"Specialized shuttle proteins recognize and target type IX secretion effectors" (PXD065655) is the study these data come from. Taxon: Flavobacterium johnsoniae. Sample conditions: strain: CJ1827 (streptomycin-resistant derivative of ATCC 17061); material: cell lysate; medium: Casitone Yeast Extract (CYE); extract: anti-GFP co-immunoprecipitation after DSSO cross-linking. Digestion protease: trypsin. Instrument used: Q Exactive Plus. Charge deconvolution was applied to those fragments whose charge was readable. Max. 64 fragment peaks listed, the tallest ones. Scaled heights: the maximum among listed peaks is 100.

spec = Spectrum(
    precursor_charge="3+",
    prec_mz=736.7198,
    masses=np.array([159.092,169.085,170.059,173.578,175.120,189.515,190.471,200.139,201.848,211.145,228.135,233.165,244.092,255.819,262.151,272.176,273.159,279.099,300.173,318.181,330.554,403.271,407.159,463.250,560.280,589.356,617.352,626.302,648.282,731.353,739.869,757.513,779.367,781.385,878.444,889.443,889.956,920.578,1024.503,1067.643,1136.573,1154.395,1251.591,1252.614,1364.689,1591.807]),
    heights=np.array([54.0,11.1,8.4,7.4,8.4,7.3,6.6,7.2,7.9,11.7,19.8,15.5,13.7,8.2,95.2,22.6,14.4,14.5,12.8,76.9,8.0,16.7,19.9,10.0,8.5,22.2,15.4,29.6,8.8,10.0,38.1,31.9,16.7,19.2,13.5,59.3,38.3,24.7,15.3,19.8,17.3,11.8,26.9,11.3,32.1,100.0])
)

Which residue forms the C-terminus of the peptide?
Arginine, i.e. R.

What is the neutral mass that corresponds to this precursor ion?
2207.138 Da; that is (m/z − 1.00728) times 3.

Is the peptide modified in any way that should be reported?
No, nothing to report.

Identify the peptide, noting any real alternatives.
LGFLWLNLDQNLFKEDSR [0.99]

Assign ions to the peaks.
{"y1": 175.120, "y2": 262.151, "y6": 781.385, "y9": 1136.573, "y10": 1251.591, "y10 2+": 626.302, "y11": 1364.689, "y12 2+": 739.869, "y13": 1591.807, "y14 2+": 889.443, "b3": 318.181, "b5": 617.352, "y9-NH3 2+": 560.280, "y12-NH3 2+": 731.353, "b3-H2O": 300.173, "int LN-CO": 200.139, "int LN": 228.135, "int DQ": 244.092, "imm(W)": 159.092}

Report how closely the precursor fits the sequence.
m/z (calc) = 736.7198; error = 0.0 ppm.

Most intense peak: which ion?
It is y13 at m/z 1591.807: the last 13 residues (LNLDQNLFKEDSR), charge 1+.

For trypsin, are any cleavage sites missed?
1, namely after K14.